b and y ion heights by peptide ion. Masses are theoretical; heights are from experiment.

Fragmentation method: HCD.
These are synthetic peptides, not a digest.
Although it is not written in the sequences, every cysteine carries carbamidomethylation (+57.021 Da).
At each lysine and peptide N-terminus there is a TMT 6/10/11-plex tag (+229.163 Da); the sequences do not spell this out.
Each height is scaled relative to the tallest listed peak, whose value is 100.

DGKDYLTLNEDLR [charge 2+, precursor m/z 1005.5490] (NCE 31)
175.119 13 y1
288.203 100 y2
345.197 9 b1
403.230 6 y3
646.315 3 y5
739.916 2 b9++
759.477 2 b3
804.943 4 y11++
833.454 83 y12++
860.447 5 y7
861.951 9 b11++
874.503 30 b4
918.493 6 b12++
973.531 3 y8
1037.567 4 b5
1136.595 20 y9
1150.651 3 b6
1722.895 6 b11

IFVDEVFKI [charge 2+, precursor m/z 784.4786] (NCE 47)
343.254 100 b1
489.360 23 y2
490.323 54 b2
589.391 17 b3
636.428 21 y3
704.418 64 b4
735.497 7 y4
833.461 43 b5
864.539 8 y5
932.529 8 b6
979.566 3 y6
1079.597 4 b7

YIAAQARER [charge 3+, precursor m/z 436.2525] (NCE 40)
175.119 60 y1
266.154 4 y4++
304.162 20 y2
330.183 2 y5++
365.701 7 y6++
393.234 100 b1
401.220 16 y7++
457.762 35 y8++
502.298 9 b7++
506.318 98 b2
531.300 9 y4
577.355 78 b3
648.392 28 b4
659.358 5 y5
730.395 10 y6
776.450 4 b5
801.433 16 y7
847.488 3 b6
914.517 4 y8

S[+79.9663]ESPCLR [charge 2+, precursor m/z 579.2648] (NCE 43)
175.119 100 y1
273.147 4 y4++
288.203 18 y2
397.169 13 b1
448.234 5 y3
526.211 2 b2
545.286 44 y4
613.243 14 b3
632.318 52 y5
761.361 13 y6
870.327 3 b5

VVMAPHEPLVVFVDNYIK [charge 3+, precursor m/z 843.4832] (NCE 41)
329.239 20 b1
376.276 39 y1
428.307 28 b2
432.752 32 b6++
489.360 19 y2
497.273 32 b7++
545.799 29 b8++
559.348 45 b3
602.341 10 b9++
630.385 100 b4
651.876 4 b10++
652.423 9 y3
727.437 9 b5
766.466 13 y4
864.496 10 b6
881.493 8 y5
980.561 4 y6
993.539 5 b7
1127.630 3 y7
1226.698 3 y8

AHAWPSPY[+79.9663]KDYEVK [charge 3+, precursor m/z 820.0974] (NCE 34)
301.207 47 b1
348.195 3 b4++
376.276 37 y1
438.266 53 b2
475.344 24 y2
509.303 85 b3
604.387 8 y3
620.371 7 y6++
695.383 72 b4
767.450 42 y4
788.908 7 b9++
790.412 48 y8++
792.435 3 b5
833.928 30 y9++
846.421 34 b10++
879.467 10 b6
882.477 100 y5
927.953 2 b11++
975.494 18 y11++
976.520 6 b7
992.474 7 b12++
1011.013 10 y12++
1042.008 5 b13++
1079.542 7 y13++
1482.765 1 y7

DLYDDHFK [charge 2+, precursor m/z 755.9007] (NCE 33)
345.197 42 b1
376.276 43 y1
458.281 22 b2
494.732 2 b6++
523.344 38 y2
527.264 2 y6++
583.806 8 y7++
621.345 16 b3
660.403 81 y3
736.371 54 b4
775.430 36 y4
851.398 100 b5
890.457 12 y5
988.457 25 b6
1053.520 20 y6
1135.526 12 b7
1166.604 16 y7

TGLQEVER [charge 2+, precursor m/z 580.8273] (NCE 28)
175.119 100 y1
304.162 3 y2
331.218 19 b1
388.239 6 b2
403.230 45 y3
501.323 15 b3
532.273 4 y4
629.382 26 b4
660.331 6 y5
758.425 66 b5
830.437 23 y7
857.493 28 b6
986.536 52 b7

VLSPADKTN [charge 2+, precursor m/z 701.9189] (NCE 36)
329.239 99 b1
437.745 6 y6++
442.323 69 b2
481.261 4 y7++
529.355 83 b3
585.368 20 b7++
591.366 80 y3
635.892 32 b8++
697.445 9 b5
706.393 16 y4
777.430 7 y5
812.472 82 b6
874.483 100 y6
961.515 76 y7
1074.599 81 y8

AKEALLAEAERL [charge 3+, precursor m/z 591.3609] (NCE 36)
132.102 6 y1
288.203 37 y2
301.207 12 b1
329.736 13 b2++
394.258 67 b3++
401.227 1 y7++
417.246 3 y3
429.776 77 b4++
486.318 100 b5++
488.283 38 y4
542.860 82 b6++
578.379 60 b7++
617.325 13 y5
642.900 71 b8++
678.419 23 b9++
688.362 33 y6
736.438 6 y11++
742.940 23 b10++
787.508 3 b3
801.446 23 y7
858.545 3 b4
914.531 8 y8
971.629 3 b5
985.568 9 y9
1114.610 4 y10

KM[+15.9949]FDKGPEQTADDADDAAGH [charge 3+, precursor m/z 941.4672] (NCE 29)
156.077 100 y1
213.098 63 y2
284.135 36 y3
355.172 25 y4
470.199 22 y5
498.783 13 b4++
656.263 22 y7
677.412 10 b5++
771.290 17 y8
913.921 28 y16++
969.042 11 b11++
996.559 25 b4
1026.556 37 b12++
1084.069 28 b13++
1177.101 22 b15++
1234.615 33 b16++
1270.133 22 b17++
1305.652 52 b18++
1334.162 60 b19++

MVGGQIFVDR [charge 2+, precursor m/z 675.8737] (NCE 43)
175.119 100 y1
290.146 7 y2
361.211 46 b1
389.214 4 y3
460.279 20 b2
517.301 11 b3
536.283 8 y4
574.322 20 b4
649.367 5 y5
702.381 74 b5
815.465 27 b6
834.447 5 y7
891.468 20 y8
962.533 5 b7
990.537 16 y9

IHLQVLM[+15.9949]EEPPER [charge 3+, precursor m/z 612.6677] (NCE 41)
175.119 24 y1
240.660 19 b2++
249.637 3 y4++
297.202 12 b3++
304.162 2 y2
343.254 33 b1
361.232 78 b4++
401.214 11 y3
410.766 15 b5++
467.308 2 b6++
480.313 100 b2
498.267 99 y4
593.397 55 b3
627.310 10 y5
721.456 24 b4
756.352 13 y6
820.524 6 b5
903.388 3 y7
933.608 2 b6
1016.472 2 y8